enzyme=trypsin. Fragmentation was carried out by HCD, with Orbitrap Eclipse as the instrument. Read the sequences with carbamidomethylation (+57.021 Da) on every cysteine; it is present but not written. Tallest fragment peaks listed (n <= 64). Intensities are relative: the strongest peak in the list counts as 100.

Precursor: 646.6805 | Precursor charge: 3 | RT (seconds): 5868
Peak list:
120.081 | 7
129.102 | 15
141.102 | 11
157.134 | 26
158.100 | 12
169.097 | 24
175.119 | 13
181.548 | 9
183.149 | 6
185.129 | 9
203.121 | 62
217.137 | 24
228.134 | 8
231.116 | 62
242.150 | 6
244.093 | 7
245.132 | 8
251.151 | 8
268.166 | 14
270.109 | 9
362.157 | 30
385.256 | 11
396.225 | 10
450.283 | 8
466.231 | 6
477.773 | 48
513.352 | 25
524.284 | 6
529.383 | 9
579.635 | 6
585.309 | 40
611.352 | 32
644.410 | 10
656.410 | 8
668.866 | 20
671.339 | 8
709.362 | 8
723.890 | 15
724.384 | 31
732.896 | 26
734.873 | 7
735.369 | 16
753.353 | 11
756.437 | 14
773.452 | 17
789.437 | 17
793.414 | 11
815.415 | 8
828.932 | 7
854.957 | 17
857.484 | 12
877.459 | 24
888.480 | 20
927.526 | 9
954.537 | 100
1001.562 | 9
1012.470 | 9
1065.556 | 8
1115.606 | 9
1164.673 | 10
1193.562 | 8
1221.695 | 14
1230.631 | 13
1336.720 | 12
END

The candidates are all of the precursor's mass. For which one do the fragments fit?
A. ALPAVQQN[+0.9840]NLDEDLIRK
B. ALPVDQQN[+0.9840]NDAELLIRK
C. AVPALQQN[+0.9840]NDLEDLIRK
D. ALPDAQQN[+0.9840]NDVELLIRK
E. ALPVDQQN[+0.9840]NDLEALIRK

ALPAVQQN[+0.9840]NLDEDLIRK, choice A.

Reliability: probable
Other candidates: ALPAVQQNN[+0.9840]LDEDLIRK (outside chance)
Marked peaks (first sequence): 129.102 [y1-H2O+], 157.134 [a2+], 185.129 [b2+], 529.383 [y4+], 585.309 [y15+++], 644.410 [y5+], 671.339 [y11-NH3++], 734.873 [y12-H2O++], 735.369 [y12-NH3++], 773.452 [y6+], 793.414 [y13++], 828.932 [y14++], 877.459 [y15++], 888.480 [y7+], 1001.562 [y8+], 1115.606 [y9+], 1230.631 [y10+]